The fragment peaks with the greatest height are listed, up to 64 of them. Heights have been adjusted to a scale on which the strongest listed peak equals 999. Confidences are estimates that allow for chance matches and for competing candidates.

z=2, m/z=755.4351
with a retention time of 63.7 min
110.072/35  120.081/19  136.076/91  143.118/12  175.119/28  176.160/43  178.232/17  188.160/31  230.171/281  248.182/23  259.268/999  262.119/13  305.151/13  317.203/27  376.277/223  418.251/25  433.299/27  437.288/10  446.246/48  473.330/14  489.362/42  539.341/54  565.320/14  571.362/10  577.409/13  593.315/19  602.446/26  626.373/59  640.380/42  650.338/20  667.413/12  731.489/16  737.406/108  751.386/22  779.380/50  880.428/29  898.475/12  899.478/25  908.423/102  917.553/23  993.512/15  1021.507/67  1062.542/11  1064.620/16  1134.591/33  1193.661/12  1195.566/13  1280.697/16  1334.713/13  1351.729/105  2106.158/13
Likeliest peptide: [+229.1629]-SEFGEELIK[+229.1629]
P(correct): 99%
Also possible: none
Modifications: a TMT 6/10/11-plex tag on the N-terminus and a TMT 6/10/11-plex tag on K9; Mass error: +4.3 ppm; Intensity explained: 38%; Cleavages seen: 8 of 8; Protein match: Isocitrate dehydrogenase [NADP] (icd, P39126); Protein positions: 412-420; Organism: Bacillus subtilis; Order not shown by the fragments: none
Explained peaks: 230.171 (whole tag), 376.277 (y1), 908.423 (b6), 1021.507 (b7), 779.380 (b5), 446.246 (b2), 489.362 (y2), 1134.591 (b8), 880.428 (a6), 317.203 (b1), 602.446 (y3), 418.251 (a2), 917.553 (y6), 751.386 (a5), 650.338 (b4), 120.081 (imm. F), 593.315 (b3), 731.489 (y4), 1064.620 (y7), 993.512 (a7), 565.320 (a3), 1193.661 (y8)

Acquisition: This sample is of Bacillus subtilis PY79 origin. Digested with trypsin. Instrument: Orbitrap Fusion.